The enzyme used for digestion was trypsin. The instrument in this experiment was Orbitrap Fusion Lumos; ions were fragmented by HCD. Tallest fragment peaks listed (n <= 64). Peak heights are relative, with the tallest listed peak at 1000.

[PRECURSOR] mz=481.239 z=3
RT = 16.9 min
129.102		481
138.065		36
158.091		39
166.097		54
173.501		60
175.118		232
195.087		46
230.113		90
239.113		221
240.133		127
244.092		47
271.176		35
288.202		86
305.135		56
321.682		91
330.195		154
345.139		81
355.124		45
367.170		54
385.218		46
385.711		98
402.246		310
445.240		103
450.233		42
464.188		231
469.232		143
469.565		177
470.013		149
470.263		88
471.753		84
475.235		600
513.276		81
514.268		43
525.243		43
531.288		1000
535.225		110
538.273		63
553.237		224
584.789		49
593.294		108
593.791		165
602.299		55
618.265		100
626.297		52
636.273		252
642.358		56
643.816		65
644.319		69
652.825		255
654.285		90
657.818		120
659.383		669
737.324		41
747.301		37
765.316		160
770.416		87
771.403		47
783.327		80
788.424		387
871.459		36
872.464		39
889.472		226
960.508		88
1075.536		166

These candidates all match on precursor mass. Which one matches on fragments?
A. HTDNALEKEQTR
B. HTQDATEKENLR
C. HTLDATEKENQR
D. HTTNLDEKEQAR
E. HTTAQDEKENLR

Which one? B, HTQDATEKENLR.

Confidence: 0.99
Fragment matches: y4+ 531.288, y5+ 659.383, precursor-H2O+++ 475.235, y6+ 788.424, y3+ 402.246, y11++ 652.825, b6-H2O+ 636.273, y1+ 175.118, b4-H2O+ 464.188, y7+ 889.472, b5+ 553.237, b2+ 239.113, y9+ 1075.536, y10-NH3++ 593.791, b7-H2O+ 765.316, y5++ 330.195, b5-H2O+ 535.225, y10-H2O++ 593.294, y7++ 445.240, y6-H2O++ 385.711, y5-NH3++ 321.682, b6+ 654.285, internal-TQ 230.113, y8+ 960.508, y6-H2O+ 770.416, y2+ 288.202, y8-H2O++ 471.753, y4-H2O+ 513.276, internal-TQD 345.139, b7+ 783.327, y11-H2O++ isotope 644.319, y11-H2O++ 643.816, y9++ 538.273, y5-NH3+ 642.358, y10++ 602.299, b3+ 367.170, y6-NH3+ 771.403, internal-QD 244.092, y3-NH3+ 385.218, a5+ 525.243, y7-H2O+ isotope 872.464, y1-NH3+ 158.091, y7-H2O+ 871.459, y2-NH3+ 271.176